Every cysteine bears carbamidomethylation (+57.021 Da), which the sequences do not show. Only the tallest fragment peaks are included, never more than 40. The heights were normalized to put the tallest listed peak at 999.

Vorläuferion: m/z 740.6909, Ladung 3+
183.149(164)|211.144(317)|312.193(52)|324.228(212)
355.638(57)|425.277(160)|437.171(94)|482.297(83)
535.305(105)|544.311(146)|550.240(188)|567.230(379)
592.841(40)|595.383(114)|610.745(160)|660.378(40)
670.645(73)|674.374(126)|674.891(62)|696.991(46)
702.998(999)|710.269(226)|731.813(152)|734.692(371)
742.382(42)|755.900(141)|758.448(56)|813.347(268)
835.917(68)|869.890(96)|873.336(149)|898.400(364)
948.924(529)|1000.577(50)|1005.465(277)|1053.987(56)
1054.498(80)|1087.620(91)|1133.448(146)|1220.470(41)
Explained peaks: 550.240 y5+ | 710.269 y6+ +C | 355.638 y6++ | 873.336 y7+ +Y | 437.171 y7++ | 1133.448 y9+ +PY | 567.230 y9++ | 1220.470 y10+ +S | 610.745 y10++ | 731.813 y12++ +NK | 813.347 y13++ +Y | 869.890 y14++ +L | 898.400 y15++ +G | 948.924 y16++ +T | 1005.465 y17++ +I | 670.645 y17+++ | 1053.987 y18++ +P | 702.998 y18+++ | 211.144 b2+ +LP | 324.228 b3+ +I | 425.277 b4+ +T | 482.297 b5+ +G | 595.383 b6+ +L | 758.448 b7+ +Y | 1000.577 b9+ +NK | 1087.620 b10+ +S | 544.311 b10++ | 592.841 b11++ +P | 674.374 b12++ +Y | 755.900 b13++ +Y | 835.917 b14++ +C | 535.305 b10-H2O++ | 183.149 a2+ | 734.692 precursor-H2O+++ | 312.193 internal PIT | 1054.498 y18++ isotope
Candidate: LPITGLYNKSPYYCGTCGR
Assignment confidence: confident, 99%
Mods: only the fixed ones
Chemical formula: C98H150N26O29S2
Precursor mass error: +0.2 ppm
Bond coverage: 13 of 18
Neutral mass: 2219.051 Da
Residues whose order the peaks leave open: N8-K9, G15-R19

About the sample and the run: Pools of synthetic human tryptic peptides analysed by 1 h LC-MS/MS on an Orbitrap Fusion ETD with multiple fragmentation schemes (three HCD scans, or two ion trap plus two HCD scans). The sample: run type: standard. The experiment used HCD for fragmentation. These are synthetic peptides, not a digest.